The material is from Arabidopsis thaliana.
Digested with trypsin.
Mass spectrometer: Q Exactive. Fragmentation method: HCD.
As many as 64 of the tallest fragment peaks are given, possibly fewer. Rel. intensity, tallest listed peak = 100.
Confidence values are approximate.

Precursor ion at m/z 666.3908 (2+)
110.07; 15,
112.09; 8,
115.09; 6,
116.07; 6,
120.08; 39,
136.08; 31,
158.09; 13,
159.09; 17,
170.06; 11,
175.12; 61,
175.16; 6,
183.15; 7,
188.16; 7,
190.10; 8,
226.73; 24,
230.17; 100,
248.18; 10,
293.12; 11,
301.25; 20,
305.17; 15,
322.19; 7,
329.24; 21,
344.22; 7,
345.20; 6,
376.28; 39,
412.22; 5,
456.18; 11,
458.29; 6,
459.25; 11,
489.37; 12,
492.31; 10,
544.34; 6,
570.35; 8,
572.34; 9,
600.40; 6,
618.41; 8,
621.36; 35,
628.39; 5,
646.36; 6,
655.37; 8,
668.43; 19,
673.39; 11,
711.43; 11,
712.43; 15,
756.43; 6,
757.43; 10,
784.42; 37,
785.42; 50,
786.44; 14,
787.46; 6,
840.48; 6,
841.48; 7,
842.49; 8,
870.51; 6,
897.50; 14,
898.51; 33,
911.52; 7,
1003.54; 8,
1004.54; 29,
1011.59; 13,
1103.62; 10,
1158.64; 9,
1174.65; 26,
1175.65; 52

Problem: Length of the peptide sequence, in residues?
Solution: Residues: 8.

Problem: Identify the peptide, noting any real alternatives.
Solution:
1. (+229.16)-VYEYILFR, 99%

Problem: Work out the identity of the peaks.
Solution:
ion	m/z
tag ion	230.17
y1	175.12
imm. F	120.08
b4	784.42
b3	621.36
imm. Y	136.08
b1	329.24
a1	301.25
y2-NH3	305.17
b5	897.50
y1-NH3	158.09
YEY internal	456.18
y5	711.43
b2	492.31
y7	1003.54
imm. R-NH3	112.09
y2	322.19
y6	840.48
a4	756.43
y6-NH3²⁺	412.22

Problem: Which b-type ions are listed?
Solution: b1, b2, b3, b4 and b5.

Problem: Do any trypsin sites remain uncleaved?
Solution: Missed sites: 0.

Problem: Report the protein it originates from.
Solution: Protein decapping 5 (DCP5, Q9C658), residues 72 to 79 (other genes whose proteins hold it: 1).